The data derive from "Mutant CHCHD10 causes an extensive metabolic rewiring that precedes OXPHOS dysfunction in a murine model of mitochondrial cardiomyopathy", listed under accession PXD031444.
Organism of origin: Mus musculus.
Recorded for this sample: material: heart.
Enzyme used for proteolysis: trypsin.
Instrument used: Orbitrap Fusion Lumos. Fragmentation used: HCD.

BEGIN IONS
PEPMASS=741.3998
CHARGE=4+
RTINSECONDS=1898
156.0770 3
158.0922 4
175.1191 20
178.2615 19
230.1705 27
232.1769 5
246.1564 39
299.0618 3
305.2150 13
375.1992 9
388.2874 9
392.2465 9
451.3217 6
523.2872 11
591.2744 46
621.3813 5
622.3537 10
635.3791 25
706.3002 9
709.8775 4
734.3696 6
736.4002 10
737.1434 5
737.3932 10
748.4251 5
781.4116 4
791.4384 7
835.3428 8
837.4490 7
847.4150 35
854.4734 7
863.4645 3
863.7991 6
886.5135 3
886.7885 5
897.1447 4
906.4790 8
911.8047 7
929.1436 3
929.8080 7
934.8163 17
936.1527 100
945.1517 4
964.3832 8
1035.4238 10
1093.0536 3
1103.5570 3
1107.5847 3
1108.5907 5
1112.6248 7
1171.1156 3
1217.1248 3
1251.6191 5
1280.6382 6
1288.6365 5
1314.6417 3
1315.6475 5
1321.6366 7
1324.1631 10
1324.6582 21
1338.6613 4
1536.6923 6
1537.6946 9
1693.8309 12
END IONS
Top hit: [+304.2071]-SMVNTK[+304.2071]PEK[+304.2071]AEEDSEEAR
Est. probability: 99%
Alternative assignments: none
Molecular formula: C106[13C]21H211N27[15N]6O44S; Monoisotopic mass: 2961.5535 Da; Bond coverage: 15 of 17; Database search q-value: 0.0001; Protein: Hsp90 co-chaperone Cdc37 (Cdc37, Q61081); Location: 128-145; Taxon: Mus musculus; Precursor neutral mass: 2961.570 Da; Stretches of unproven order: P7-E8, S14-E15
Annotation:
158.0922: y1-NH3
175.1191: y1
246.1564: y2
305.2150: intact tag
375.1992: y3
392.2465: b1
523.2872: b2
591.2744: y5
622.3537: b3
635.3791: b6²⁺
706.3002: y6
734.3696: y10²⁺
736.4002: b4
737.1434: parent-NH3⁴⁺
737.3932: parent-NH3⁴⁺ isotope
748.4251: b8²⁺
791.4384: b13³⁺
835.3428: y7
837.4490: b5
847.4150: y12²⁺
863.4645: b15³⁺
863.7991: b15³⁺ isotope
906.4790: b16³⁺
964.3832: y8
1035.4238: y9
1171.1156: y15²⁺
1693.8309: y12